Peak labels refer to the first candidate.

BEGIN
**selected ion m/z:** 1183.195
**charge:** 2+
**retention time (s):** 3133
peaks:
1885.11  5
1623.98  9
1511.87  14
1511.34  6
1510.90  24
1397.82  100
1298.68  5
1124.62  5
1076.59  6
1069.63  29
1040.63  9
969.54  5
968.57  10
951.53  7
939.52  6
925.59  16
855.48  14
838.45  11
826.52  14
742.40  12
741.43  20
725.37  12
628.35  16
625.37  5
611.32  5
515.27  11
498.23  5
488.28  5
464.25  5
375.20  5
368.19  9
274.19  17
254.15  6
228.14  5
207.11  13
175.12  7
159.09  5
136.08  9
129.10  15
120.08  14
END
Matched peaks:
| m/z | ion |
|---|---|
| 175.12 | y1 +R |
| 274.19 | y2 +V |
| 488.28 | y4 +VD |
| 826.52 | y7 +PIK |
| 925.59 | y8 +V |
| 1040.63 | y9 +D |
| 1397.82 | y12 +PFI |
| 1510.90 | y13 +I |
| 1623.98 | y14 +I |
| 1885.11 | y16 +NF |
| 1069.63 | y19^2 +PGV |
| 228.14 | b2 +LN |
| 742.40 | b7 |
| 855.48 | b8 +I |
| 968.57 | b9 +I |
| 464.25 | b5-NH3 |
| 725.37 | b7-NH3 |
| 838.45 | b8-NH3 |
| 951.53 | b9-NH3 |
| 254.15 | internal-PGV |
| 368.19 | internal-NPGV |
| 375.20 | internal-NFI |
| 515.27 | internal-PGVNF |
| 628.35 | internal-PGVNFI |
| 120.08 | imm F |
First choice: LNPGVNFIIPFIDVPIKVDVR
Reliability: near certain, 98%
Modifications: none
Formula: C113H181N27O28
Intensity explained: 75%
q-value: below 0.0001
Source protein: Band 7 protein:Stomatin (MMP1036, Q6LYF5)
Residues the ladder does not order: L1-N2, P3-V5, N6-F7, P10-I12, P15-K17, V18-D19

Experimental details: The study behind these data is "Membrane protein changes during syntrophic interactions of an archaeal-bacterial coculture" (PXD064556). The study's record names Nitratidesulfovibrio vulgaris str. Hildenborough and Methanococcus maripaludis S2. Experimental condition: material: whole cells; medium: CCMA medium, anaerobic, 37 °C; time: stationary phase. The enzyme used for digestion was trypsin. The mass spectrometer used was Orbitrap Exploris 480, with HCD as the fragmentation method.